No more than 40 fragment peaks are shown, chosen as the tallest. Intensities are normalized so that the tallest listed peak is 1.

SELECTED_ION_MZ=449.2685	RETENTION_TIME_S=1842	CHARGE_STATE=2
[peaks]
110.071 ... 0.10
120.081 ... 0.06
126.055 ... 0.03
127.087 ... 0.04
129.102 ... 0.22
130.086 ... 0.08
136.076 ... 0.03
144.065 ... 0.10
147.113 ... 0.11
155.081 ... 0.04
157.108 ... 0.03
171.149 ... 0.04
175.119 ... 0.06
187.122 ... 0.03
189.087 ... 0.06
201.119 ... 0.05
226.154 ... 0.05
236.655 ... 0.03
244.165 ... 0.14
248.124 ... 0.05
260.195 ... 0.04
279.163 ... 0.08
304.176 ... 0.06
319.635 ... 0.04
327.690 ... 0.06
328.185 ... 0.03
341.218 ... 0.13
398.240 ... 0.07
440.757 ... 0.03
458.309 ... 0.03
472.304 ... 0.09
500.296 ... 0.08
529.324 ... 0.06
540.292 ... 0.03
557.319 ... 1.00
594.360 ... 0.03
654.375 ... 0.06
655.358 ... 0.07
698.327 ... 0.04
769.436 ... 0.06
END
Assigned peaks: 147.11 = y(1); 244.17 = y(2); 341.22 = y(3); 398.24 = y(4); 594.36 = y(6); 304.18 = b(2); 500.30 = b(4); 557.32 = b(5); 279.16 = b(5)²⁺; 654.38 = b(6); 327.69 = b(6)²⁺; 129.10 = y(1)-H2O; 130.09 = y(1)-NH3; 226.15 = y(2)-H2O; 540.29 = b(5)-NH3; 472.30 = a(4); 529.32 = a(5); 440.76 = p-NH3²⁺; 127.09 = internal-GP-CO; 155.08 = internal-GP; 120.08 = imm. F
Proposed sequence: RFPVGPPK
Estimated probability: 99%
Calculated mass: 896.5232 Da | Share of listed intensity explained: 73% | Backbone bonds with an ion: 5 of 7 | Protein match: Secretogranin-2 (SCG2, P13521) | Position in protein: 568-575 | Precursor neutral mass: 896.522 Da

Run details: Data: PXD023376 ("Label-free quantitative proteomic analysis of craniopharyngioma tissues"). The biological source of the sample is Homo sapiens. Sample details: material: tumor tissue; clinical group: adamantinomatous craniopharyngioma. Proteins were cut into peptides with trypsin. How were the spectra acquired? On Q Exactive Plus, using HCD.